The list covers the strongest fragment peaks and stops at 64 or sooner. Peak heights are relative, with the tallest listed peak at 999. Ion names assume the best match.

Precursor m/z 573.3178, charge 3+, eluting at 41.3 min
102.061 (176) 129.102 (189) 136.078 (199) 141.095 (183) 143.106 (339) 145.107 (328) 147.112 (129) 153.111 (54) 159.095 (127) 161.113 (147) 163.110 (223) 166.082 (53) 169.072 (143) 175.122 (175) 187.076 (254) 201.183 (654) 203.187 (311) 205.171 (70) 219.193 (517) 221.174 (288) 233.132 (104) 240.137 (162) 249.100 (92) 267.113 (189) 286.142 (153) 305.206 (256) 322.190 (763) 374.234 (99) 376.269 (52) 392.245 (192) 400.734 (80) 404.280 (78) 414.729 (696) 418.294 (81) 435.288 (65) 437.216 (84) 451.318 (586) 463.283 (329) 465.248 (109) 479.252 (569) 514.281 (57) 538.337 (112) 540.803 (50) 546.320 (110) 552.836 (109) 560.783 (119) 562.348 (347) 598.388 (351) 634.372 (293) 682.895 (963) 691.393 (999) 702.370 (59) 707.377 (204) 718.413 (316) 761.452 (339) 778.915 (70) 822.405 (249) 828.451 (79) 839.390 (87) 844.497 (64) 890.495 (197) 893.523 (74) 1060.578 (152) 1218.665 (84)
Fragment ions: 451.32 = y(1) +K[iTRAQ8plex] | 598.39 = y(2) +F | 761.45 = y(3) +Y | 890.50 = y(4) +E | 514.28 = y(5)^2 +H | 392.25 = b(1) +[iTRAQ8plex]-S | 463.28 = b(2) +A | 562.35 = b(3) +V | 691.39 = b(4) +E | 828.45 = b(5) +H | 414.73 = b(5)^2 | 479.25 = b(6)^2 +E | 560.78 = b(7)^2 +Y | 435.29 = a(2) | 437.22 = int. AVEH | 136.08 = imm Y
Rank 1: [iTRAQ8plex]-SAVEHEYFK[iTRAQ8plex]
How sure: 99%
Other possibilities: none in contention
Mods: an iTRAQ 8-plex tag on the N-terminus and an iTRAQ 8-plex tag on K9
Elemental formula: C65[13C]14H120N18[15N]2O22
Precursor mass error: +1.1 ppm
Intensity explained: 35%
Cleavages seen: 8 of 8
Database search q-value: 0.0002
Protein match: cyclin-dependent kinase (Lalb_Chr18g0058351, A0A6A4P5E8)
Protein positions: 280-288
Stretches of unproven order: none

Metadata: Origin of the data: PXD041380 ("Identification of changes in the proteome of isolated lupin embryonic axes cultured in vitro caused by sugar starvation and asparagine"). Species in the dataset: Lupinus albus and Lupinus mutabilis. Sample conditions: material: embryonic axes; time: 96 h in vitro culture; medium: Heller medium. Digestion of the proteins employed trypsin. Instrument of acquisition: Q Exactive.